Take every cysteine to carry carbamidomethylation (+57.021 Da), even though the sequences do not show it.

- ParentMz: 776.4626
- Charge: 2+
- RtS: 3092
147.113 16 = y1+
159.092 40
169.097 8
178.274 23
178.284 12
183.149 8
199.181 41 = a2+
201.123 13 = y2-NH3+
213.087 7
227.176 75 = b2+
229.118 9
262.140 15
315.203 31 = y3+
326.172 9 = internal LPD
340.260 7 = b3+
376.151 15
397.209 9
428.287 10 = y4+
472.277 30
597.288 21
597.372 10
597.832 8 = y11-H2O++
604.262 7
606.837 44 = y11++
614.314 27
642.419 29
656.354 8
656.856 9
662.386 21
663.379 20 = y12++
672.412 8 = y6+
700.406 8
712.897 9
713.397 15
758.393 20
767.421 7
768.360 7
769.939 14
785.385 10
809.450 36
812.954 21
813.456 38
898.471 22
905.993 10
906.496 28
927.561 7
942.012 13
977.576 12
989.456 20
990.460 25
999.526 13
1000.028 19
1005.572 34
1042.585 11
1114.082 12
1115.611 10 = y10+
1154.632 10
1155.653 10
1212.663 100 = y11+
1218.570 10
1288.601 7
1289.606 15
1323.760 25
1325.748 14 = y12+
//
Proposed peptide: ILLPDTNLMLLPAK
How sure: 0.99
Chemical formula: C72H126N16O19S
Precursor error: +0.0 ppm
Backbone bonds with an ion: 7 of 13
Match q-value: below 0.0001
Protein: Sacsin (SACS, Q9NZJ4)
Protein positions: 2451-2464
Taxon: Homo sapiens
Precursor neutral mass: 1550.911 Da
Another precursor seems to contribute: KLEENPYDLDAWSILIREAQNQPIDK, charge 4, m/z 775.40; its peaks: y2+ 262.140, y4+ 472.277, b5+ 614.314, b8+ 989.456, b11+ 1288.601

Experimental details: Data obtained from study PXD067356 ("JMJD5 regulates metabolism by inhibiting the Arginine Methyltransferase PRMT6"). Organisms in this study: Homo sapiens and Mus musculus. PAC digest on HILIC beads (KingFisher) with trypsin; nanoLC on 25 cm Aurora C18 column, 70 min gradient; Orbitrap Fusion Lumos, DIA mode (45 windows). Sample conditions: genotype: JMJD5 catalytically dead mutant. The digestion used trypsin. Fragmentation by HCD; spectra measured on Orbitrap Fusion Lumos.